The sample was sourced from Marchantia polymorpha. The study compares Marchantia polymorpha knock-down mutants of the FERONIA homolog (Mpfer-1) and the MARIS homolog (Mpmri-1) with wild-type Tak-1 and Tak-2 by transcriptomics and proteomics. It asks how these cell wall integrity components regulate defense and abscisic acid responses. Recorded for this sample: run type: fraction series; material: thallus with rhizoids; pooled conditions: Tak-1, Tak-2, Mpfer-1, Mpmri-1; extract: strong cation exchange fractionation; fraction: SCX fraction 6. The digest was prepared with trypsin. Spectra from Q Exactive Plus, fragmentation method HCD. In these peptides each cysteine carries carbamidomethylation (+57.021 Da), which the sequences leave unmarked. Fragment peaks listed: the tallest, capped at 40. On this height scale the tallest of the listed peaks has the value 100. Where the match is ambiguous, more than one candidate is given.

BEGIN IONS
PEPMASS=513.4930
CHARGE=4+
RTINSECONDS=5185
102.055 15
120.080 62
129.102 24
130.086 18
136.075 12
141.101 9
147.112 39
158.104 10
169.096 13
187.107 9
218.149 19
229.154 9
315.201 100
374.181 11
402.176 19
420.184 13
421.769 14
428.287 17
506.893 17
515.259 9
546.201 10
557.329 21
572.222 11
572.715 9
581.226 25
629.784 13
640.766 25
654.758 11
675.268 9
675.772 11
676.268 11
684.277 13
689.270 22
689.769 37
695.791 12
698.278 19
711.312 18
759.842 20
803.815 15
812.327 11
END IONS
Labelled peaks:
102.06 immonium E
120.08 immonium F
129.10 y1-H2O
130.09 y1-NH3
136.08 immonium Y
141.10 internal PA-CO
147.11 y1
158.10 y3 2+
169.10 internal PA
187.11 internal SV
218.15 y2
315.20 y3
402.18 b4-H2O
420.18 b4
428.29 y4
515.26 b5-H2O
557.33 y5
629.78 y12 2+
711.31 y13 2+
759.84 y14 2+
Best hit: QSGFIPYSGEGFSVEIPAK with a potassium ion in place of a proton (+37.956 Da) (unlocalised)
Confidence: high, 90%
Neutral mass: 2049.943 Da